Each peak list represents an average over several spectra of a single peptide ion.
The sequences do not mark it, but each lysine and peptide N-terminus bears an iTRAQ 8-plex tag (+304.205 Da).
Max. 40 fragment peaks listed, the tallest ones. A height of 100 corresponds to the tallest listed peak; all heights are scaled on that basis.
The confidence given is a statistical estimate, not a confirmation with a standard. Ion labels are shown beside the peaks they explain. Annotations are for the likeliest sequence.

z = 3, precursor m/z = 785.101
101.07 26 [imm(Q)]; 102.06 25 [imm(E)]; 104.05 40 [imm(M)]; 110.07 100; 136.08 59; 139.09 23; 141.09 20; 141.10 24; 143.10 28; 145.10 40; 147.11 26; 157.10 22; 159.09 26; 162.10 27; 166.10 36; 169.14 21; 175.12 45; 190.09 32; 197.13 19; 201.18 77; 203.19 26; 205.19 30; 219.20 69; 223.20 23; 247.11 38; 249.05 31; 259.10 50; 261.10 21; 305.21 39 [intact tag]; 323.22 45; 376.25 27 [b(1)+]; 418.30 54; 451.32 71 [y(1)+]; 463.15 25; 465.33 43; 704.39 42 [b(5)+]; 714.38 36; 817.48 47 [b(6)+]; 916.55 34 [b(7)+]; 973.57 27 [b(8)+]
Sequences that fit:
1. AAGAELVGMEDLAEQIK (90%)
PTMs: only the fixed ones
Calculated mass: 2352.2820 Da
Share of listed intensity explained: 25%
Cleavages seen: 6 of 16
Residues the ladder does not order: A2-E5, M9-I16

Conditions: The sample analysed here came from Escherichia coli. How were the ions fragmented? By HCD.